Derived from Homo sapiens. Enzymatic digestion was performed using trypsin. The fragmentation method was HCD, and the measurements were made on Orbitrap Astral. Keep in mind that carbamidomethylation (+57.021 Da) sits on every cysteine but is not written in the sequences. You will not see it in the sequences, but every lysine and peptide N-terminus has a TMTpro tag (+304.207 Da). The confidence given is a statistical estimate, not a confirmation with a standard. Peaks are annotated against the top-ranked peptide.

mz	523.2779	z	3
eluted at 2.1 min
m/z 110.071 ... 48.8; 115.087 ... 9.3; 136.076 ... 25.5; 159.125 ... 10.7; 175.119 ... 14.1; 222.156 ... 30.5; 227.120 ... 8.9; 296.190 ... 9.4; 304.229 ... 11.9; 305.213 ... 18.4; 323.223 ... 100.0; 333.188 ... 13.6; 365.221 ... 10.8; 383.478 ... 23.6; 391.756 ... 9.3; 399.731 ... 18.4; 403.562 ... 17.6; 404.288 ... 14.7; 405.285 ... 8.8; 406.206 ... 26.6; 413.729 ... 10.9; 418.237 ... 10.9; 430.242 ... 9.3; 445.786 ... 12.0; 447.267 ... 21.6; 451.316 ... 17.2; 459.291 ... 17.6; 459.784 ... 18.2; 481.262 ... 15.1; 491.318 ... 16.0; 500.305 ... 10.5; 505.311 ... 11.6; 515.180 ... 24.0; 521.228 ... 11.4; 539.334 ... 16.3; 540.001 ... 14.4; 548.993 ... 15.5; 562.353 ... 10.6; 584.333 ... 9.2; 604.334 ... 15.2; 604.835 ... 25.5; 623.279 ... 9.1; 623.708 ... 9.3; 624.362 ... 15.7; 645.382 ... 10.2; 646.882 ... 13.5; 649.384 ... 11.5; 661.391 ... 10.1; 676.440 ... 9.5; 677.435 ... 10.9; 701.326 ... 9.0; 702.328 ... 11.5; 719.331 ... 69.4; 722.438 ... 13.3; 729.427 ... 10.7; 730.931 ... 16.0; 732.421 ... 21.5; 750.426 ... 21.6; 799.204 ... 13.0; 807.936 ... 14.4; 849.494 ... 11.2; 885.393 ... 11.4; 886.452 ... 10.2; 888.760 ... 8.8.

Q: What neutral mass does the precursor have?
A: Evaluating 3 × (m/z − 1.00728) gives 1566.812 Da.

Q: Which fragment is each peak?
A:
175.119: y1
406.206: y4
521.228: y5
719.331: y7
404.288: b1
491.318: b2
562.353: b3
649.384: b4
750.426: b5
849.494: b6
701.326: y7-H2O
732.421: b5-H2O
722.438: a5
305.213: cleaved tag

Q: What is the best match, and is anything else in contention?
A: VSASTVPTDGSSR - near certain